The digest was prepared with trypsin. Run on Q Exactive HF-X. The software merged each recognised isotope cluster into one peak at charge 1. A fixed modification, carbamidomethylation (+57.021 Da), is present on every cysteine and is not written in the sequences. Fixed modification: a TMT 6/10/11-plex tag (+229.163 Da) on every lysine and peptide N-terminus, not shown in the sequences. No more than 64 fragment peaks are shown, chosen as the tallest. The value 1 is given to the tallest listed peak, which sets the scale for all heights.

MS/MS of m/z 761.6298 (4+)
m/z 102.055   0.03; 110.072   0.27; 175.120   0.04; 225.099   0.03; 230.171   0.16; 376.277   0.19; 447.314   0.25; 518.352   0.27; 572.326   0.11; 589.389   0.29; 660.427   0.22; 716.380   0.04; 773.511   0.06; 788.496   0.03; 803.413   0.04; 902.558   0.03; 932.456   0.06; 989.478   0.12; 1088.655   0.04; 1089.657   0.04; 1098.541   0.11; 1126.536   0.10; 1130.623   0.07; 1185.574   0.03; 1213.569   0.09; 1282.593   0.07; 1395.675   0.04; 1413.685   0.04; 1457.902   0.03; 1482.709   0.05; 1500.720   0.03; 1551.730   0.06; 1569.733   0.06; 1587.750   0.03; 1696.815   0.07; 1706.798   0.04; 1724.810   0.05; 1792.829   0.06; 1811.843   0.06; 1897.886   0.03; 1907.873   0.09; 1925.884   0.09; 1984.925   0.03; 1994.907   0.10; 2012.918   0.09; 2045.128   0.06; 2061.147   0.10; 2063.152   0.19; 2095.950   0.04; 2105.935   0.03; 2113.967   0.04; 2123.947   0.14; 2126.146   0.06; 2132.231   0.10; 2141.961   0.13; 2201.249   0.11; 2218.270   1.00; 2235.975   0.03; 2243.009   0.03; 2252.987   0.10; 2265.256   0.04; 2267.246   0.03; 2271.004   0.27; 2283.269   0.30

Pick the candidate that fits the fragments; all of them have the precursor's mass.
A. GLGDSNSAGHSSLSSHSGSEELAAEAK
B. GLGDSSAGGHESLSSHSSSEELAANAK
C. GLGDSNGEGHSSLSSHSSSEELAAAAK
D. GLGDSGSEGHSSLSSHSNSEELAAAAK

Choice D, GLGDSGSEGHSSLSSHSNSEELAAAAK. Compare the matched b and y ions: 3 for A, 3 for B, 12 for C and 23 for D.

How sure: 99%
Fragment annotation: 589.389 y4, 110.072 Imm-H, 518.352 y3, 2271.004 b21, 447.314 y2, 660.427 y5, 376.277 y1, 230.171 cleaved tag, 2123.947 b20-H2O, 2141.961 b20, 989.478 b9, 572.326 b4, 1098.541 a10, 2252.987 b21-H2O, 1126.536 b10, 1994.907 b19-H2O, 1925.884 b18, 2012.918 b19, 1907.873 b18-H2O, 1213.569 b11, 1696.815 a16, 1282.593 b12-H2O, 773.511 y6, 1811.843 b17, 1569.733 b15-H2O, 932.456 b8, 1724.810 b16, 1482.709 b14-H2O, 2113.967 a20, 1706.798 b16-H2O, 803.413 b7, 1395.675 b13-H2O, 716.380 b6, 1413.685 b13, 2243.009 a21, 1500.720 b14, 102.055 Imm-E, 1185.574 a11, 1984.925 a19, 1897.886 a18, 902.558 y7, 225.099 int. HS, 1587.750 b15